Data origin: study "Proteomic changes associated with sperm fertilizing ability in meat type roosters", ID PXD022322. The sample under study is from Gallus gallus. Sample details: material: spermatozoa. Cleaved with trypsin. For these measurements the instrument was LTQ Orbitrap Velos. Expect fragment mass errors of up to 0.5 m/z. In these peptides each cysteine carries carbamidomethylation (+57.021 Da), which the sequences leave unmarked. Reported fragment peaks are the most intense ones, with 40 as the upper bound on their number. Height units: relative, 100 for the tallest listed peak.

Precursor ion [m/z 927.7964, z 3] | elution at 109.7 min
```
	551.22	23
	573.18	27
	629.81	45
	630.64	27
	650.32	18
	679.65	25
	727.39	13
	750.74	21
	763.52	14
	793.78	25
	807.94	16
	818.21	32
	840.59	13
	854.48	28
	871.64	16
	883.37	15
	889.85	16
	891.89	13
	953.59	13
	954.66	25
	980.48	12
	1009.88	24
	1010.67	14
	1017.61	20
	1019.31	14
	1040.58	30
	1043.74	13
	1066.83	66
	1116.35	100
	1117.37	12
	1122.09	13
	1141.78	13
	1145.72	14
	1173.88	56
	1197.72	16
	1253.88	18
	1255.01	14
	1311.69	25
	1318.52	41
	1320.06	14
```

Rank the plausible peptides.
M[Oxidation]GRSEVELVQIVIDGVNYLVDCEK
Certainty: very strong

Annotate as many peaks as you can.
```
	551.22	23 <y4>
	573.18	27 <none>
	629.81	45 <b11++>
	630.64	27 <none>
	650.32	18 <y5>
	679.65	25 <b12++>
	727.39	13 <none>
	750.74	21 <none>
	763.52	14 <y6>
	793.78	25 <b14++>
	807.94	16 <none>
	818.21	32 <none>
	840.59	13 <none>
	854.48	28 <none>
	871.64	16 <b16++>
	883.37	15 <y15++>
	889.85	16 <none>
	891.89	13 <none>
	953.59	13 <none>
	954.66	25 <none>
	980.48	12 <none>
	1009.88	24 <none>
	1010.67	14 <none>
	1017.61	20 <b9>
	1019.31	14 <none>
	1040.58	30 <y8>
	1043.74	13 <none>
	1066.83	66 <b19++>
	1116.35	100 <b20++>
	1117.37	12 <none>
	1122.09	13 <none>
	1141.78	13 <none>
	1145.72	14 <b10>
	1173.88	56 <b21++>
	1197.72	16 <none>
	1253.88	18 <b22++>
	1255.01	14 <none>
	1311.69	25 <y11>
	1318.52	41 <b23++>
	1320.06	14 <none>
```

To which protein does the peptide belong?
Creatine kinase S-type, mitochondrial (CKMT2, P11009), residues 376 to 399.